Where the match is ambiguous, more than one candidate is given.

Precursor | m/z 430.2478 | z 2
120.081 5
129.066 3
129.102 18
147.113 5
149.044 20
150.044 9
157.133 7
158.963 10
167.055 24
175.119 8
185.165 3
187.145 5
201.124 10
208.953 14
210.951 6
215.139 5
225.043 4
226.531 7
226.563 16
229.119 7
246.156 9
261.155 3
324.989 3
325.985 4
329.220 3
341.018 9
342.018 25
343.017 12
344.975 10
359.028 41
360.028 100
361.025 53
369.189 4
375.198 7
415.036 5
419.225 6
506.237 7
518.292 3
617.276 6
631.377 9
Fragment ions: 147.113 is y1 +K; 261.155 is y2 +N; 419.225 is y4 +TG; 518.292 is y5 +V; 631.377 is y6 +L; 229.119 is b2 +VE; 129.102 is y1-18; 201.124 is a2
Leading candidate: VELVTGNK
Confidence: 90%
Could also be: none
Modifications: none; Calculated mass: 858.4811 Da; Error: -0.0 ppm; Cleavages seen: 5 of 7; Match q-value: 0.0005; Measured neutral mass: 858.481 Da

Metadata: Sample from Fomitopsis pinicola. Digest: trypsin. Data were collected on Orbitrap Exploris 480.